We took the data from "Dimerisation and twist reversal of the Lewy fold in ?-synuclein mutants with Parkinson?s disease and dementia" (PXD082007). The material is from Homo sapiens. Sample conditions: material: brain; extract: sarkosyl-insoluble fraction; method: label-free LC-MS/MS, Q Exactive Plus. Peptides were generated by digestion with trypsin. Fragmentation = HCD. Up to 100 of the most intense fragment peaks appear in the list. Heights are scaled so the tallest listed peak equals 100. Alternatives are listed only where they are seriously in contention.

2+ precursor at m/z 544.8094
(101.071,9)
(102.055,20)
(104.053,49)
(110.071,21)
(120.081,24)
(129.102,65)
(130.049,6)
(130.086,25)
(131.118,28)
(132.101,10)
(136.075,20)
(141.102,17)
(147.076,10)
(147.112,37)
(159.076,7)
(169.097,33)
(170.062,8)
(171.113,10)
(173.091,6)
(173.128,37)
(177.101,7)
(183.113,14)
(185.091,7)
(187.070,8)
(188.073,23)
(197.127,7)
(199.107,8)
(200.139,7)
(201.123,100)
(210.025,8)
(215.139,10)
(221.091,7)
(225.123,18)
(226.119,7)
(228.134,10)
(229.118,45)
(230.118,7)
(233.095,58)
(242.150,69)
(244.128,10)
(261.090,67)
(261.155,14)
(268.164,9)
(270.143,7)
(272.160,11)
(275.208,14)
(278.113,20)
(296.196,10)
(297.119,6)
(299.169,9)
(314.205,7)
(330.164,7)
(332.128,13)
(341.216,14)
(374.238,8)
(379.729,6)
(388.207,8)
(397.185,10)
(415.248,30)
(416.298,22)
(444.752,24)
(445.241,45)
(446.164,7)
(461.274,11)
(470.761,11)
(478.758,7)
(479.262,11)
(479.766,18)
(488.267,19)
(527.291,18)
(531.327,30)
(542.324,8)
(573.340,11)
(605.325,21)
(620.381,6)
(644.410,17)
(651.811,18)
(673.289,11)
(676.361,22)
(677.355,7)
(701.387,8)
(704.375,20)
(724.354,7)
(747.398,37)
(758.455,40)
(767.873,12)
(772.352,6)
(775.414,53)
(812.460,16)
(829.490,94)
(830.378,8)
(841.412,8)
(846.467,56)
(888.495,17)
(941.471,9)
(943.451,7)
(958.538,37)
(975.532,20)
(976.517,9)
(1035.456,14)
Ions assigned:
y(1) +K	147.112
y(2) +N	261.155
y(4) +PS	445.241
y(5) +K	573.340
y(6) +M	704.375
y(7) +A	775.414
y(7) 2+	388.207
y(8) +I	888.495
y(8) 2+	444.752
y(9) +S	975.532
y(9) 2+	488.267
b(2) +IS	201.123
b(3) +I	314.205
y(1)-H2O	129.102
y(1)-NH3	130.086
y(2)-NH3	244.128
y(9)-H2O 2+	479.262
b(2)-H2O	183.113
b(3)-H2O	296.196
a(2)	173.128
internal SIA	272.160
Imm-M	104.053
Peptide: ISIAMKPSNK
Confidence in the match: confident
Mods: none
Precursor mass error: -1.6 ppm
Backbone bonds with an ion: 8 of 9
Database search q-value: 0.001
Protein match: Elongation factor G, mitochondrial (GFM1, Q96RP9)
Position in protein: 451-460